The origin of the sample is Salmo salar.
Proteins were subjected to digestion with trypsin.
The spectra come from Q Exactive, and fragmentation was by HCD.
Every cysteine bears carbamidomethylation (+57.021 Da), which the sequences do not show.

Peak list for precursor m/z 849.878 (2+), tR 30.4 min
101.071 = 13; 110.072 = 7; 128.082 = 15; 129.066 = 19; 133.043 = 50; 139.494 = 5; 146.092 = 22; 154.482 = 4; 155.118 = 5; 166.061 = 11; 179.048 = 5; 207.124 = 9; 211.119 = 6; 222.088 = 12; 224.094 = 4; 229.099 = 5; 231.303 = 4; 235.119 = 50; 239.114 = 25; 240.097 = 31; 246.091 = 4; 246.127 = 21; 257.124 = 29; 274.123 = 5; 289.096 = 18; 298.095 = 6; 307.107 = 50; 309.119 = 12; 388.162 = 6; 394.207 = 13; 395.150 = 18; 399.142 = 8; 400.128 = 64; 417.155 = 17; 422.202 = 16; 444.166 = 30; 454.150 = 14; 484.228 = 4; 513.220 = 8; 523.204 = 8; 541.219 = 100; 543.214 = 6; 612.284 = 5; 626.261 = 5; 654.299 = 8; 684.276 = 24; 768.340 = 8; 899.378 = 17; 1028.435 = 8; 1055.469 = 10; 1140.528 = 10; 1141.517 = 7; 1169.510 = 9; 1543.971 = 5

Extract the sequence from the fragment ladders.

Given a precursor m/z of 849.878 and a charge of 2+, the neutral mass equals 1697.741 Da.

Beginning at water plus a proton (19.018), read the y ions from the C-terminus:
y2 307.107: +288.089 = a gap (could be C(+57.02) + Q, in either order)
y3 444.166: +137.059 = H
y4 541.219: +97.053 = P
y5 654.299: +113.080 = L/I
y6 768.340: +114.041 = N
y7 899.378: +131.038 = M
y(n) 1055.469: +156.091 = a gap (could be R, or G + V, in either order)
y(n) 1169.510: +114.041 = N
MH+ exceeds the last y ion by 529.24, corresponding to an open gap

Take a proton (1.007) as the start and read the b series from the N-terminus:
b2 257.124: +256.117 = perhaps Q + Q
b3 417.155: +160.031 = C(+57.02)

Between the cleavages of b 417.155 and y 1169.510, by the precursor mass: 113.09 = L/I

Partial sequence: {256.117}CLN{156.091}MNLPH{288.089}. Read L as L or I.

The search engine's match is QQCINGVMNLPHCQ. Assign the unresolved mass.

QQ weighs 256.117, for the gap of 256.117.
GV weighs 156.090, for the gap of 156.091.
C[Carbamidomethyl]Q weighs 288.089, for the gap of 288.089.
Its calculated mass is 1697.744 Da, and the precursor gives 1697.741.

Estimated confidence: 0.99
Ions assigned: 101.07 = a(1), 110.07 = imm(H), 129.07 = y(1)-H2O, 133.04 = imm(C(cam)), 207.12 = int. PH-CO, 235.12 = int. PH, 239.11 = b(2)-H2O, 240.10 = b(2)-NH3, 246.09 = int. MN, 246.13 = int. CI-CO, 257.12 = b(2), 274.12 = int. CI, 289.10 = y(2)-H2O, 298.10 = int. HC, 307.11 = y(2), 388.16 = int. CIN, 395.15 = int. PHC, 399.14 = b(3)-H2O, 400.13 = b(3)-NH3, 417.16 = b(3), 444.17 = y(3), 513.22 = b(4)-NH3, 523.20 = y(4)-H2O, 541.22 = y(4), 626.26 = b(5)-H2O, 654.30 = y(5), 684.28 = b(6)-NH3, 768.34 = y(6), 899.38 = y(7), 1028.44 = b(9)-NH3, 1055.47 = y(9), 1140.53 = b(10)-H2O, 1141.52 = b(10)-NH3, 1169.51 = y(10)